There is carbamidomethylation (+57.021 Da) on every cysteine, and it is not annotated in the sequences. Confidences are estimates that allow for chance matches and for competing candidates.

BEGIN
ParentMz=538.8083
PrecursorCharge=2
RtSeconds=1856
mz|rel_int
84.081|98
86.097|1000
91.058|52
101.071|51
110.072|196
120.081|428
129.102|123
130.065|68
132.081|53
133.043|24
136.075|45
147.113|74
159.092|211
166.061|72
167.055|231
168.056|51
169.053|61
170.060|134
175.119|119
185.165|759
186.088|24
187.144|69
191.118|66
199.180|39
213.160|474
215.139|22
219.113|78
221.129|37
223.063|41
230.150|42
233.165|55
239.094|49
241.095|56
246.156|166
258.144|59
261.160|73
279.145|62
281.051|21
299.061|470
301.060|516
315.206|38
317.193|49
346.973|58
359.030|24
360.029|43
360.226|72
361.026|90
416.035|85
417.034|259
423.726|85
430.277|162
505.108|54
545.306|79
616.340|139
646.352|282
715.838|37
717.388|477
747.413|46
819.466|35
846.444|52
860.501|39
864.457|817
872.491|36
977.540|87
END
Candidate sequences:
1. VLFATDIAAR - almost certain
Mods: none
Elemental formula: C49H81N13O14
Calculated monoisotopic mass: 1075.6026 Da
Precursor mass error: -0.5 ppm
Intensity explained: 57%
Cleavages seen: 9 of 9
From protein: Probable ATP-dependent RNA helicase DDX10 (DDX10, Q13206)
Organism: Homo sapiens
Order not fixed by the main ion series: none
Peak assignments:
y1 175.119
y2 246.156
y3 317.193
y4 430.277
y5 545.306
y6 646.352
y7 717.388
y8 864.457
y9 977.540
b2 213.160
b3 360.226
y8-H2O 846.444
y8-H2O^2 423.726
a2 185.165
FA-CO internal 191.118
FA internal 219.113
LF-CO internal 233.165
LF internal 261.160
L/I immonium 86.097
F immonium 120.081

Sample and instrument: Taxonomy: Homo sapiens. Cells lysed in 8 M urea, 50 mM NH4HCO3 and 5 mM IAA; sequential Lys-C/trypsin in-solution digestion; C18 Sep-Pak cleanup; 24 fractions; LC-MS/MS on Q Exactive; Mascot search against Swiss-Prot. Sample details: run type: fraction series; strain: Hep3B; material: cells; health: hepatocellular carcinoma; method: Q Exactive, data-dependent LC-MS/MS; fraction: fraction 13. Fragmented by HCD.